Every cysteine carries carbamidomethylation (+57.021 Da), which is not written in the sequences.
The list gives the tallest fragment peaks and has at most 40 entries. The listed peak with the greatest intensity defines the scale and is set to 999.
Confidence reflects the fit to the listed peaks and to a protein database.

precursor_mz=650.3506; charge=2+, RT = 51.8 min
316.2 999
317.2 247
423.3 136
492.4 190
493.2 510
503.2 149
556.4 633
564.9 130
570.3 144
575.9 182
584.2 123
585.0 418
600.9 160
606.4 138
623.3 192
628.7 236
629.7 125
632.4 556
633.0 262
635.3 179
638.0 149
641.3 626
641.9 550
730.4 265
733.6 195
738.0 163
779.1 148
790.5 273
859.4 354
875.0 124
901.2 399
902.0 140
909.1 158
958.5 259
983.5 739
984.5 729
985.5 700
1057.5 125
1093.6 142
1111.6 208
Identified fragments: 317.2 is y3; 503.2 is y5; 730.4 is y7; 859.4 is y8; 958.5 is y9; 1057.5 is y10; 570.3 is b5; 983.5 is b9; 492.4 is b9++; 1111.6 is b10; 556.4 is b10++; 585.0 is b11++; 423.3 is b4-H2O; 623.3 is b6-H2O; 1093.6 is b10-H2O
Candidates:
* EIVVEARDAQGL 0.99
Mods: none; Monoisotopic mass: 1298.6830 Da; Cleavages seen: 8 of 11; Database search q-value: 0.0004; Neutral mass: 1298.687 Da

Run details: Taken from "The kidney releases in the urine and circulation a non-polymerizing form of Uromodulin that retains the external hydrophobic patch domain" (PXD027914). Source species: Homo sapiens. Sample conditions: method: Orbitrap Fusion Lumos, chymotrypsin digest, CID. Proteolysis was carried out with chymotrypsin. Fragmented by CID. Fragment tolerance: 0.5 m/z.